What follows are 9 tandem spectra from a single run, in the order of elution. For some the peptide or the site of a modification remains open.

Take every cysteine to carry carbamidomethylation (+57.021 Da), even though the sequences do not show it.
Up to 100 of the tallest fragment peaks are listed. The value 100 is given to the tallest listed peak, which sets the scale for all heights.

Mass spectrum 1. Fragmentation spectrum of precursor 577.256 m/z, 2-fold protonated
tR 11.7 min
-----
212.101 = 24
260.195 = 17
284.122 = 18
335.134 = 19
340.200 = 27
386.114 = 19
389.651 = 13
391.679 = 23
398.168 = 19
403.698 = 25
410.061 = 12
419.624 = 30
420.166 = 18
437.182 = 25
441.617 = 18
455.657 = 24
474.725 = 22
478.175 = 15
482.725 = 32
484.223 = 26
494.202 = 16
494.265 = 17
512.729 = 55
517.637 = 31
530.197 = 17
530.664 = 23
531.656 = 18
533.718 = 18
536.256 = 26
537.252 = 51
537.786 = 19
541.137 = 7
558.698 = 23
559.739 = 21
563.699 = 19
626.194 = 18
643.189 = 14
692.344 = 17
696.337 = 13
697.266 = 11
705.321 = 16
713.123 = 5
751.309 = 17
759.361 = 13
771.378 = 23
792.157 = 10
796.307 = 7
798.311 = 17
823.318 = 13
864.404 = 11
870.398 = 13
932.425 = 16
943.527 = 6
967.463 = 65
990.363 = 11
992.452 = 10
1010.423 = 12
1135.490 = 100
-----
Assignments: b3 (284.122), y3-H2O (340.200), b8-H2O(2+) (389.651), b4 (398.168), b5-H2O (437.182), y9(2+) (484.223), b6-H2O (494.202), y10(2+) (512.729), y7-CH4SO (692.344), b8 (796.307), y8 (870.398), b10-NH3 (990.363)
Putative peptide: EGPNGGM(+15.99)HPNK
How sure: secure
Alternatives: none close

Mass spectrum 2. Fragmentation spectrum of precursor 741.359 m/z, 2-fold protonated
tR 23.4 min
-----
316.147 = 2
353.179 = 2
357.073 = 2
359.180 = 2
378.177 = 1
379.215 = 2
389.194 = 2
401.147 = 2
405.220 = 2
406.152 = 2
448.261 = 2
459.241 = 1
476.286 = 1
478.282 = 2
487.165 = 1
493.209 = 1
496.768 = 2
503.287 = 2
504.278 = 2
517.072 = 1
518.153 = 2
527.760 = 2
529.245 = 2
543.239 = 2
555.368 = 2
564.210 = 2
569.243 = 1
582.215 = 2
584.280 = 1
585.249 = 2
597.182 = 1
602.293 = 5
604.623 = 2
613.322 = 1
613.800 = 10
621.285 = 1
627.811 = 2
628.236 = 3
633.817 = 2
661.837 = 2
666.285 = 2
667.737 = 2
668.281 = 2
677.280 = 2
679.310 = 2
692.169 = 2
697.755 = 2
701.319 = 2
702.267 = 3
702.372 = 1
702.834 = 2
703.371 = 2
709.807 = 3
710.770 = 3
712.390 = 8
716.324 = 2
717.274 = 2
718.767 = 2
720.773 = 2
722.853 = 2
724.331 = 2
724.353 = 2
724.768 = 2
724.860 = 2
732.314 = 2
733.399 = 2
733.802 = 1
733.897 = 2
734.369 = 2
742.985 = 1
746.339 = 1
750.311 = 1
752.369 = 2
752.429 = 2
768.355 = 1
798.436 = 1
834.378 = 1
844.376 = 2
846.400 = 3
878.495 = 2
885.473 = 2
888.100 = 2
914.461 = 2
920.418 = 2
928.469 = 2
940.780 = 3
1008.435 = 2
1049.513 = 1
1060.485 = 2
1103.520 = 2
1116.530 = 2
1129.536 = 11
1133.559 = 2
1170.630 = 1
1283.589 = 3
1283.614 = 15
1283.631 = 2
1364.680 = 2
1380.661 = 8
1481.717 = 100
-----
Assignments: b4 (353.179), y3 (379.215), y9(2+) (459.241), y4 (478.282), y12(2+) (613.800), y6 (702.372), b12 (1103.520), y11 (1129.536), y13 (1283.614), y14 (1380.661), p (1481.717)
Putative peptide: TPGPPDSGASHVGFR
How sure: secure
Alternatives: none close

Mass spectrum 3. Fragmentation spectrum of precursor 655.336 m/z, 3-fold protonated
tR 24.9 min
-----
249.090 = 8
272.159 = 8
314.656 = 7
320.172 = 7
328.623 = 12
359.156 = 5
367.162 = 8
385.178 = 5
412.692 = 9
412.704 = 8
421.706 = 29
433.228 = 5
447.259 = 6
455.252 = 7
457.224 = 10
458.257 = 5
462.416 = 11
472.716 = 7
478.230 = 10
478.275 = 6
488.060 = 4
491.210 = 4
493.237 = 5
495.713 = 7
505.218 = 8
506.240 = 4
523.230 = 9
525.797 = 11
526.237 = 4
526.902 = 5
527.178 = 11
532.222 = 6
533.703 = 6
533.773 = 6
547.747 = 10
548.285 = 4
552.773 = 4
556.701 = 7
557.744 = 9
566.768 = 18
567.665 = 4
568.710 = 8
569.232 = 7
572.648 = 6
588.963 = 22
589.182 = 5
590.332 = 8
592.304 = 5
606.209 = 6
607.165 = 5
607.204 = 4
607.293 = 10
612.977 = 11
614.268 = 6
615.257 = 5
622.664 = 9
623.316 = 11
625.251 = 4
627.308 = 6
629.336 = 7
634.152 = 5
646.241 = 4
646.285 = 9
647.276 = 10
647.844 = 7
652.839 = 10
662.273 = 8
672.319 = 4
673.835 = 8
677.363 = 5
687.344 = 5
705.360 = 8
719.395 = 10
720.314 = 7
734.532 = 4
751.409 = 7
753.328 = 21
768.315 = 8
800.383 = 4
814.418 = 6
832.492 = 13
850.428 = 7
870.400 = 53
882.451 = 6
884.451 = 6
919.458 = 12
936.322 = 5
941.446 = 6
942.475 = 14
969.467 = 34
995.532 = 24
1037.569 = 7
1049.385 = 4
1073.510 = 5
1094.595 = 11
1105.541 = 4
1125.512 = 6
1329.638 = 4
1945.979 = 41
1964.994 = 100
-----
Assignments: b3-H2O (320.172), y3-H2O (359.156), b4-H2O (457.224), b10(2+) (566.768), b11(2+) (623.316), b12(2+) (673.835), y6 (719.395), y7 (832.492), b8 (870.400), y15(2+) (882.451), b9 (969.467), y8 (995.532), y9 (1094.595), b12-NH3 (1329.638)
Putative peptide: VTHHSNGHVYLTIKDDK
How sure: probable
Alternatives: none close

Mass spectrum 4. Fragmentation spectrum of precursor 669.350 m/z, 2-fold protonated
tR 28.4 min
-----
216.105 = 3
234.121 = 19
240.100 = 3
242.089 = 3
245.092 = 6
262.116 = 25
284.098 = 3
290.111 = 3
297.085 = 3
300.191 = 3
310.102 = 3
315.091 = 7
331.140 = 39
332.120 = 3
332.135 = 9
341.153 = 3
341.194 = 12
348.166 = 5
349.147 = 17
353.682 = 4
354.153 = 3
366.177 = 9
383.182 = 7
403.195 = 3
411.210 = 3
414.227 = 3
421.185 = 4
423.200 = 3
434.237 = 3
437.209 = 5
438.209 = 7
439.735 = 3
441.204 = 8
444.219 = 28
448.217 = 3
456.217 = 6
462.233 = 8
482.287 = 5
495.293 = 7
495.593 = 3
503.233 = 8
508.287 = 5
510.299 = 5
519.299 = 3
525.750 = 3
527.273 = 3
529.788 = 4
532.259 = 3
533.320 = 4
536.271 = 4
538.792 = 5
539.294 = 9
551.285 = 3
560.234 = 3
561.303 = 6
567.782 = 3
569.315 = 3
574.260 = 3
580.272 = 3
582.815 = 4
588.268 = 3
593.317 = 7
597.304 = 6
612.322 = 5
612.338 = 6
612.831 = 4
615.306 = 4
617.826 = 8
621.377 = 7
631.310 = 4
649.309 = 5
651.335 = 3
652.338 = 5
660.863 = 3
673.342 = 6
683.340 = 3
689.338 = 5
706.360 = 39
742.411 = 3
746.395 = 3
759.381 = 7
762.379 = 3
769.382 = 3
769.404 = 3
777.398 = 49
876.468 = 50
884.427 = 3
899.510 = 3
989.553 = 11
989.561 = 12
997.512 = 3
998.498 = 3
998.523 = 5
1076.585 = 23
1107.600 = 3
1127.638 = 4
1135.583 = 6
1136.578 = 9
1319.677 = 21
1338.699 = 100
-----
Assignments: a2 (234.121), b2-NH3 (245.092), b2 (262.116), internal SIV (300.191), b3-H2O (331.140), b3-NH3 (332.120), y3 (341.194), b3 (349.147), y6(2+) (353.682), internal HID (366.177), internal IDHG (423.200), a4 (434.237), y4-H2O (438.209), b4-H2O (444.219), y4 (456.217), b4 (462.233), internal HIDH (503.233), y10-H2O(2+) (529.788), y10(2+) (538.792), y5-H2O (551.285), b5 (561.303), b10(2+) (567.782), y5 (569.315), y11(2+) (612.338), b6-NH3 (615.306), y6-NH3 (689.338), y6 (706.360), y7-H2O (759.381), b7 (769.404), y7 (777.398), y8 (876.468), y9 (989.553), b9 (997.512), y10 (1076.585)
Putative peptide: NFSIVAHIDHGK
How sure: secure
Alternatives: none close

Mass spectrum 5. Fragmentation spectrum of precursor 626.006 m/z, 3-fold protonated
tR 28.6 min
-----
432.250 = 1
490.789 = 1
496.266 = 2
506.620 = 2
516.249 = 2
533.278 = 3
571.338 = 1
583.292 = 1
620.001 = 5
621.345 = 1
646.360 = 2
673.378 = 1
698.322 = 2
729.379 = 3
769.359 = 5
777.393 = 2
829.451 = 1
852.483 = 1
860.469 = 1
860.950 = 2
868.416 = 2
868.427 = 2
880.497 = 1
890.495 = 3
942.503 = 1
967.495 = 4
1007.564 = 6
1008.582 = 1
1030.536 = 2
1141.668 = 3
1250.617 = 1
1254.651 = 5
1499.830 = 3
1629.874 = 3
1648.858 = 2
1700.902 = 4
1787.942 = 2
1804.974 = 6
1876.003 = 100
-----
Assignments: y4-NH3 (516.249), y4 (533.278), y10(2+) (571.338), p-H2O(3+) (620.001), y5 (646.360), y7-NH3 (829.451), b10 (1030.536), y10 (1141.668), y13-H2O (1499.830), y14-NH3 (1629.874), y15-NH3 (1700.902), y16-NH3 (1787.942), y16 (1804.974), p (1876.003)
Putative peptide: ASAEGYRPVVVTLSDRR
How sure: probable
Alternatives: none close
Apparently also in the isolation window: KRPYYSIVVADSHSPR (3+, m/z 625.66): y4 (496.266), y5 (583.292), y6 (698.322), y7 (769.359), y8 (868.427), y9 (967.495), b8 (1007.564)

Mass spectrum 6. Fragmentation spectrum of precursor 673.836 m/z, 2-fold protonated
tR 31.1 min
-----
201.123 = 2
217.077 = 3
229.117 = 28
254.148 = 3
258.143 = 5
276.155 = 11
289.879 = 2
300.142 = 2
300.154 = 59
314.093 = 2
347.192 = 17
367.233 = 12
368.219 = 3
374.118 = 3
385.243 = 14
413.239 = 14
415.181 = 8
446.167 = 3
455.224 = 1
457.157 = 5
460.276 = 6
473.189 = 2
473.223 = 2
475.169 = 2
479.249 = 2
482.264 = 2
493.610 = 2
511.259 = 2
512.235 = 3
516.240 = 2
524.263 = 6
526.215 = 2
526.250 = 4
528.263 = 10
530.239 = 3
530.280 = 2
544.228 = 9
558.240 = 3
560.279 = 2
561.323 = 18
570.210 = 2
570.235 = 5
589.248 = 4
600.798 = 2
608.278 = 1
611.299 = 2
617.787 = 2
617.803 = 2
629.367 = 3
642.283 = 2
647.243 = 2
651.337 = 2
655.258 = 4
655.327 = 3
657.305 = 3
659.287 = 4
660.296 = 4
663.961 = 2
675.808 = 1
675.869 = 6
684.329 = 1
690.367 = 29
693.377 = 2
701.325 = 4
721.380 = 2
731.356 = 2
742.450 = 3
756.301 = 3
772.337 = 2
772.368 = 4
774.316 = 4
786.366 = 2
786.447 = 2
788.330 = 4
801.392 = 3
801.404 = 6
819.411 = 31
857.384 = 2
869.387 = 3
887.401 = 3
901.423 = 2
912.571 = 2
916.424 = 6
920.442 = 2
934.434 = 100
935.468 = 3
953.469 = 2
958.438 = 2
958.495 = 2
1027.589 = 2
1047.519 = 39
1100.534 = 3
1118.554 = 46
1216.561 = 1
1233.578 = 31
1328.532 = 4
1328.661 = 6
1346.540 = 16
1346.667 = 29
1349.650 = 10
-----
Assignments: a2 (201.123), b2 (229.117), y2-H2O (258.143), y2 (276.155), b3 (300.154), y3 (347.192), internal DEE (374.118), a4 (385.243), b4 (413.239), internal DALD (415.181), y4 (460.276), internal EETL (473.223), internal DEET (475.169), y9(2+) (524.263), b5 (528.263), y5 (561.323), b6 (657.305), y6 (690.367), y7-H2O (801.404), y7 (819.411), b8-H2O (869.387), b8 (887.401), y8-H2O (916.424), y8 (934.434), y9 (1047.519), y10-H2O (1100.534), y10 (1118.554), y11-NH3 (1216.561), y11 (1233.578), p (1346.667)
Putative peptide: IDALDEETLAEK
How sure: secure
Alternatives: none close

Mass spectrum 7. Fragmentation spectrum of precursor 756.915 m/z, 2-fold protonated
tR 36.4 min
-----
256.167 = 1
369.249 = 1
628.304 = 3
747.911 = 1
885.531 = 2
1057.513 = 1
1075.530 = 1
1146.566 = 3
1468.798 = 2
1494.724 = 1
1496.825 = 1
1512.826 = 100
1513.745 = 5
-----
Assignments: b6 (628.304), p-H2O(2+) (747.911), y7 (885.531), p (1512.826)
Putative peptide: TTRPGDLGWIIQR
How sure: uncertain
Alternatives: none close
Apparently also in the isolation window: VGVIAGDLQDAESLK (2+, m/z 757.90): b3 (256.167), b4 (369.249), y10 (1075.530), y11 (1146.566)

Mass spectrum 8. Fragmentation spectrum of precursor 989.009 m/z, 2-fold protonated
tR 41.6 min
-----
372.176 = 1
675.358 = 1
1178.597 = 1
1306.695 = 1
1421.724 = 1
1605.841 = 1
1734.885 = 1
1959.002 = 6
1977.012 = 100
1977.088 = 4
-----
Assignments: b3 (372.176), y6 (675.358), y10 (1178.597), y11 (1306.695), y12 (1421.724), y14 (1605.841), y15 (1734.885), p (1977.012)
Putative peptide: EIELADKFENLGAQMIR
How sure: probable
Alternatives: none close

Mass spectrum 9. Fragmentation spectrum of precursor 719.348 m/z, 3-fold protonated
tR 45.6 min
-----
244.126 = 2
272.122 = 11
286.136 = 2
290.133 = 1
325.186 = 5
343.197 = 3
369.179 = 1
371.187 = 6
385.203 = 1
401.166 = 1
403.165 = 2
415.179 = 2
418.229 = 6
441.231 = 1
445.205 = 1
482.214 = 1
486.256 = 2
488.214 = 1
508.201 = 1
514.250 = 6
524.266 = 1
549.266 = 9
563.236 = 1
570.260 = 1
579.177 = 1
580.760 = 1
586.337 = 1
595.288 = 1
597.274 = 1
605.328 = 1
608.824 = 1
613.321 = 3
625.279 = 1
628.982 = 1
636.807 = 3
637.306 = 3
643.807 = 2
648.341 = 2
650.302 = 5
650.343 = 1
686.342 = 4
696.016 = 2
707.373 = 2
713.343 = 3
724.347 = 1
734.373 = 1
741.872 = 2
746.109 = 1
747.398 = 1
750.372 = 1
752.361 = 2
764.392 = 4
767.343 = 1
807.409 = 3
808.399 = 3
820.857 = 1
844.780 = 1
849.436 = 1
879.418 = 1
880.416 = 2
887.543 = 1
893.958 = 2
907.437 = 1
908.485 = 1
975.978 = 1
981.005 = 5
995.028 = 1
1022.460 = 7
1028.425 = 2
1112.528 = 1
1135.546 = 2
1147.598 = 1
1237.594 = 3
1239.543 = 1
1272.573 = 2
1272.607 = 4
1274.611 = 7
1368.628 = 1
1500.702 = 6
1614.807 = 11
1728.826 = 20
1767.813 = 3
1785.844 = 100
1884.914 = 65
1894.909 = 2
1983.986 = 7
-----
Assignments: a3 (244.126), b3 (272.122), y3-H2O (343.197), b4 (371.187), internal VMGD (403.165), internal GDIE (415.179), y4 (418.229), internal LDCV (488.214), y5 (549.266), y11(2+) (636.807), y11(2+) isotope (637.306), y6 (648.341), y12(2+) (686.342), p-H2O(3+) (713.343), y7 (747.398), y14(2+) (807.409), y8 (907.437), y9 (1022.460), y10 (1135.546), y11 (1272.607), y13 (1500.702), y15 (1728.826), y16 (1785.844), y17 (1884.914), y18 (1983.986)
Putative peptide: GDVVGDIEVHLDCVVMGDVK
How sure: secure
Alternatives: none close

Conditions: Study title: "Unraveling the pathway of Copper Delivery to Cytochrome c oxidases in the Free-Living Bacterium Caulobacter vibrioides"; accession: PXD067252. The sample was sourced from Caulobacter vibrioides NA1000. Peptides were produced with trypsin as the protease. Mass spectrometer: timsTOF Pro.